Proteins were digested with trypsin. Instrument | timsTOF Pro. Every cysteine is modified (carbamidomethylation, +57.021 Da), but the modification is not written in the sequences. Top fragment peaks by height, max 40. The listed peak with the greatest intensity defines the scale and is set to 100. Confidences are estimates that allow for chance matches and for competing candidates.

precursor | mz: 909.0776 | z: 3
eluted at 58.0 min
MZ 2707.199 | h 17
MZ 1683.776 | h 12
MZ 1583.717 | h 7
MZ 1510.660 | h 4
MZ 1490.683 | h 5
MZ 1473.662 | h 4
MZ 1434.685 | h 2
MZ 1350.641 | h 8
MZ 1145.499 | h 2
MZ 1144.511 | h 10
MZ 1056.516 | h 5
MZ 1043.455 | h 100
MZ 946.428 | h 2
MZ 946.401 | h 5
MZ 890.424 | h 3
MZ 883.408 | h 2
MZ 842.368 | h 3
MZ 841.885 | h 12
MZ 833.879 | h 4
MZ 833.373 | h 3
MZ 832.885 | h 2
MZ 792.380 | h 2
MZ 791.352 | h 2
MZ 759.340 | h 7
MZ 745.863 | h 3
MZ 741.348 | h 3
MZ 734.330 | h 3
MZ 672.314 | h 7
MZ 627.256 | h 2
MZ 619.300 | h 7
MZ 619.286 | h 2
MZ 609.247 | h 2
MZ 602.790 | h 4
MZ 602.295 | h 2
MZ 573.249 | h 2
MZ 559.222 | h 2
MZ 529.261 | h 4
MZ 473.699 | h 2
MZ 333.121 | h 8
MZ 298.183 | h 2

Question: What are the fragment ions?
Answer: y5 = 619.300; y6 = 734.330; y8 = 946.401; y8++ = 473.699; y9 = 1043.455; y10 = 1144.511; b5 = 559.222; b6 = 672.314; b7 = 759.340; b10 = 1056.516; b11++ = 602.295; b12 = 1350.641; b13 = 1510.660; b14++ = 791.352; b15++ = 841.885; b16++ = 890.424; b15-H2O++ = 832.885; b15-NH3++ = 833.373; int CAT = 333.121; b15-NH3++ 13C = 833.879

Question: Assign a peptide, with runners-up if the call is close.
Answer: SGHYNLSPSIFFCATPPDDGNLCR (99%)